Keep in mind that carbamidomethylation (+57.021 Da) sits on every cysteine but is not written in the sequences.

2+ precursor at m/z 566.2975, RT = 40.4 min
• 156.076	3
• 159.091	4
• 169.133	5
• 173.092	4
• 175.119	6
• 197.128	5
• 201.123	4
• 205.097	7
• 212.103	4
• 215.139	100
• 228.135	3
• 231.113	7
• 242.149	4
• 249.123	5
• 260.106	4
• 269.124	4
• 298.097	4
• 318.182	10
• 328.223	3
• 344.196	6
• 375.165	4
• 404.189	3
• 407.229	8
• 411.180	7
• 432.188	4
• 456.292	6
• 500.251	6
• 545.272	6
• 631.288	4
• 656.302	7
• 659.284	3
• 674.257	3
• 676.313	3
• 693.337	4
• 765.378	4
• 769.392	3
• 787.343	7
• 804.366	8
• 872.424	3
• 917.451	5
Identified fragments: 215.14 (y2+ +PV), 328.22 (y3+ +L), 545.27 (b5+), 676.31 (b6+ +M), 804.37 (b7+ +Q), 917.45 (b8+ +L), 197.13 (y2-H2O+), 659.28 (b6-NH3+), 787.34 (b7-NH3+), 212.10 (int. PN), 242.15 (int. QL), 260.11 (int. MQ), 269.12 (int. GPN), 375.17 (int. PNY), 432.19 (int. GPNY)
Possible sequences: {"IGPNYMQLPV": 0.75}

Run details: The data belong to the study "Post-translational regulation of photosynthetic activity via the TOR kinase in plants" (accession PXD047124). Organism: Nicotiana benthamiana. Cleavage enzyme: trypsin. Fragmentation: HCD; instrument: Q Exactive.